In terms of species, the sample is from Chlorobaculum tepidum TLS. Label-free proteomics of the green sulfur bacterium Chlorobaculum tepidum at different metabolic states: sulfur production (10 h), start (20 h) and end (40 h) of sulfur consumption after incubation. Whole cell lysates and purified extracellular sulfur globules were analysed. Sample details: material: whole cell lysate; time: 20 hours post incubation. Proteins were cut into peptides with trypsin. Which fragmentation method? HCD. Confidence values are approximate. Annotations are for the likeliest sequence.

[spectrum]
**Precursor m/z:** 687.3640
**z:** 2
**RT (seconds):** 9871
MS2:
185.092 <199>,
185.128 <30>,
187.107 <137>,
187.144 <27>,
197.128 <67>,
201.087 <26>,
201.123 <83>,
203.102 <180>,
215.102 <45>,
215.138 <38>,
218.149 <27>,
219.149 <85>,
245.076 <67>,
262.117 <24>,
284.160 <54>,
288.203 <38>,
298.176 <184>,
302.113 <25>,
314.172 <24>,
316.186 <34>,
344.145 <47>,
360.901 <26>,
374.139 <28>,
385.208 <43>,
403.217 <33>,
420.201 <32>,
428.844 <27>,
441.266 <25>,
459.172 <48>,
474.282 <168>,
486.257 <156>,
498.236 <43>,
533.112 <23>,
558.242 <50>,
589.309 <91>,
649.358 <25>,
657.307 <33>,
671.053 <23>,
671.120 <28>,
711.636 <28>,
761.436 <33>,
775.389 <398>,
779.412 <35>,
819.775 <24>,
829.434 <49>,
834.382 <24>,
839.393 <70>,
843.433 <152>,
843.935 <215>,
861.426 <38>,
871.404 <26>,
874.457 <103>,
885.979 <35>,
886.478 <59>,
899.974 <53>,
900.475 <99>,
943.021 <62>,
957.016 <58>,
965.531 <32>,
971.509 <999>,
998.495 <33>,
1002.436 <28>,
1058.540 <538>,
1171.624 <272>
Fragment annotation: y7+ (971.509); y8+ (1058.540); y5+ (775.389); y9+ (1171.624); b2-H2O+ (185.092); b3-H2O+ (298.176); b2+ (203.102); y3+ (474.282); y7++ (486.257); y6+ (874.457); y4+ (589.309); internal-LS (201.123); internal-PV (197.128); internal-SPV (284.160); b4-H2O+ (385.208); internal-PVWD (498.236); internal-TL (215.138); b3+ (316.186); b4+ (403.217); internal-TL-CO (187.144); internal-WD (302.113)
Plausible peptides:
  TTLSPVWDLWR: almost certain, 99%
Mods: none; Molecular formula: C65H96N16O17; Matched intensity: 64%; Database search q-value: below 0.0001; Species: Chlorobaculum tepidum; Measured neutral mass: 1372.713 Da; Residues whose order the peaks leave open: L9-R11